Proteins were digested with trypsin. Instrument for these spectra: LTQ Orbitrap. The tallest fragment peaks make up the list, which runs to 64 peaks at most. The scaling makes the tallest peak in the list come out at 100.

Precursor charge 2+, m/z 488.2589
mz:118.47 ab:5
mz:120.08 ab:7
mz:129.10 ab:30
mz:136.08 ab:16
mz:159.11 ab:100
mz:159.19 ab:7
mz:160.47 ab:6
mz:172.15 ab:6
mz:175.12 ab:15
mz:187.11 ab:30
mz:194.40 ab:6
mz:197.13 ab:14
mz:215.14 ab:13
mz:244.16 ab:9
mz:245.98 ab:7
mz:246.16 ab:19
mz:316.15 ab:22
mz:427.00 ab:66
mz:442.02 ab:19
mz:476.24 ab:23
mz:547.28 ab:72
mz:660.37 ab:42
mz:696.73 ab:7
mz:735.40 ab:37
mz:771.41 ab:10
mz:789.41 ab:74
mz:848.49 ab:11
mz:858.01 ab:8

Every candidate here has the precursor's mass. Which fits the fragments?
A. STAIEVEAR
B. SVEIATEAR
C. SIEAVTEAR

Answer: B
Matched b and y ions: 2 for A, 8 for B and 3 for C.

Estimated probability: 0.99
Fragment ions: 159.11 [a2+], 789.41 [y7+], 547.28 [y5+], 660.37 [y6+], 187.11 [b2+], 476.24 [y4+], 316.15 [b3+], 246.16 [y2+], 175.12 [y1+], 771.41 [y7-H2O+]